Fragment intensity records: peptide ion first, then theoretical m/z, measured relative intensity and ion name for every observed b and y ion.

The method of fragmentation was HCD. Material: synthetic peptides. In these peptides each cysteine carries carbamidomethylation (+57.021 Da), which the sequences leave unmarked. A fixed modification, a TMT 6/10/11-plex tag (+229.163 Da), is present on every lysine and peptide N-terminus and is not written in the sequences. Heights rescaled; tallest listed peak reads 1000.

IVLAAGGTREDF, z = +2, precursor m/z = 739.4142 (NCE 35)
1. 166.09; 70 y1
2. 281.11; 50 y2
3. 343.25; 1000 b1
4. 410.16; 10 y3
5. 442.32; 710 b2
6. 534.84; 120 b9(2+)
7. 555.41; 440 b3
8. 566.26; 20 y4
9. 599.36; 80 b10(2+)
10. 626.44; 410 b4
11. 656.87; 560 b11(2+)
12. 667.30; 20 y5
13. 697.48; 250 b5
14. 724.33; 30 y6
15. 754.50; 120 b6
16. 781.35; 120 y7
17. 811.52; 110 b7
18. 852.38; 170 y8
19. 912.57; 70 b8
20. 923.42; 240 y9
21. 1036.51; 260 y10
22. 1135.57; 310 y11

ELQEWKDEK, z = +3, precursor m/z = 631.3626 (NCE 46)
1. 359.21; 1000 b1
2. 376.28; 320 y1
3. 472.30; 470 b2
4. 505.32; 490 y2
5. 582.34; 40 y5(2+)
6. 600.36; 440 b3
7. 620.35; 280 y3
8. 694.38; 50 b7(2+)
9. 729.40; 420 b4
10. 767.44; 20 y8(2+)
11. 915.48; 90 b5
12. 977.60; 30 y4

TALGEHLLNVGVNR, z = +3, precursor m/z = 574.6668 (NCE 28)
1. 175.12; 30 y1
2. 289.16; 10 y2
3. 388.23; 10 y3
4. 402.26; 10 b2
5. 419.73; 1000 b6(2+)
6. 445.25; 170 y4
7. 476.28; 510 b7(2+)
8. 511.30; 100 y9(2+)
9. 515.34; 20 b3
10. 532.82; 220 b8(2+)
11. 544.32; 90 y5
12. 572.36; 30 b4
13. 589.84; 190 b9(2+)
14. 639.37; 110 b10(2+)
15. 658.36; 310 y6
16. 667.89; 30 b11(2+)
17. 701.40; 280 b5
18. 717.42; 10 b12(2+)
19. 771.45; 380 y7
20. 838.46; 50 b6
21. 884.53; 140 y8

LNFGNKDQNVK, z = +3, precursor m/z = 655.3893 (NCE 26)
1. 343.25; 150 b1
2. 376.28; 150 y1
3. 457.30; 50 b2
4. 475.34; 50 y2
5. 566.85; 70 b6(2+)
6. 589.39; 60 y3
7. 595.37; 40 y6(2+)
8. 604.37; 40 b3
9. 624.36; 1000 b7(2+)
10. 652.39; 30 y7(2+)
11. 680.90; 140 y8(2+)
12. 688.39; 110 b8(2+)
13. 717.45; 350 y4
14. 745.41; 100 b9(2+)
15. 754.44; 110 y9(2+)
16. 775.43; 20 b5
17. 794.95; 130 b10(2+)
18. 811.46; 310 y10(2+)
19. 832.47; 50 y5